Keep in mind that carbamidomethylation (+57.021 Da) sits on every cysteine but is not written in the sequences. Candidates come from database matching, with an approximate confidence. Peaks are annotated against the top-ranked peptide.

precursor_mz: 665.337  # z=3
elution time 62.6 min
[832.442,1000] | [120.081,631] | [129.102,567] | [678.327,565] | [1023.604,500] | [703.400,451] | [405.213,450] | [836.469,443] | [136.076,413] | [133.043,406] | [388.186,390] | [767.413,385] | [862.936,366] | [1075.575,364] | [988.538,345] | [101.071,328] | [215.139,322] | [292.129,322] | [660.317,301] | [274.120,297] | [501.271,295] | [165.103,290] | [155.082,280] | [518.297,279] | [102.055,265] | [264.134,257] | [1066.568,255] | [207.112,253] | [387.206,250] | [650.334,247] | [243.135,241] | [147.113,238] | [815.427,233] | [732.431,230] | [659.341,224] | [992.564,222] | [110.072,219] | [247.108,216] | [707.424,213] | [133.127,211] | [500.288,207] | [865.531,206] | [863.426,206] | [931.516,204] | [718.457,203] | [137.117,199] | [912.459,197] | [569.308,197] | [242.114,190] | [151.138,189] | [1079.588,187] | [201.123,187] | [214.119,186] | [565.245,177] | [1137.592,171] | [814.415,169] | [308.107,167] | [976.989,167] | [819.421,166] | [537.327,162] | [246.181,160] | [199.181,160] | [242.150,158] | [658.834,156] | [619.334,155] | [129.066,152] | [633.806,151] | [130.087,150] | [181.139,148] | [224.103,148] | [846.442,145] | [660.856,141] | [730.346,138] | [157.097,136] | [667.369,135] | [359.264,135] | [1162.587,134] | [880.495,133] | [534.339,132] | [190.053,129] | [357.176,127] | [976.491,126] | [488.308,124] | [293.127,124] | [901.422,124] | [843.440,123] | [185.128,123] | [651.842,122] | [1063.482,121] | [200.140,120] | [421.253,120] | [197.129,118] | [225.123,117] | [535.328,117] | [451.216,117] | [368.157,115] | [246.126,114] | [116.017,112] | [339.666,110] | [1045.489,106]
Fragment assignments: [(147.11, "y1"), (246.18, "y2"), (359.26, "y3"), (488.31, "y4"), (703.40, "y6"), (832.44, "y7"), (931.52, "y8"), (988.54, "y9"), (1075.58, "y10"), (1162.59, "y11"), (658.83, "y13^2"), (292.13, "b2"), (405.21, "b3"), (518.30, "b4"), (678.33, "b5"), (1063.48, "b10"), (129.10, "y1-H2O"), (130.09, "y1-NH3"), (730.35, "y14-NH3^2"), (274.12, "b2-H2O"), (387.21, "b3-H2O"), (388.19, "b3-NH3"), (500.29, "b4-H2O"), (501.27, "b4-NH3"), (660.32, "b5-H2O"), (901.42, "b8-H2O"), (1045.49, "b10-H2O"), (101.07, "a1"), (264.13, "a2"), (650.33, "a5"), (155.08, "internal-PG"), (157.10, "internal-GV"), (215.14, "internal-EL-CO"), (224.10, "internal-PGS-H2O"), (225.12, "internal-EL-H2O"), (242.11, "internal-PGS"), (243.14, "internal-EL"), (102.06, "imm(E)"), (133.04, "imm(C(cam))"), (136.08, "imm(Y)"), (659.34, "y13^2 isotope")]
First choice: QYLLCPGSSGVENTELVK - firm
Formula: C86H140N22O30S | Monoisotopic mass: 1992.9826 Da | Bonds covered: 14 of 17 | Taxon: Homo sapiens | Precursor neutral mass: 1992.989 Da

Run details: Sample source (organism): Homo sapiens. Sample conditions: extract: whole proteome; method: triplex SILAC (light/medium/heavy), basic reversed-phase fractionation, Q Exactive; silac mix: light DMSO, medium lenalidomide 1 uM, heavy lenalidomide 10 uM; fraction: 04. Digest: trypsin. Peptide fragmentation: HCD.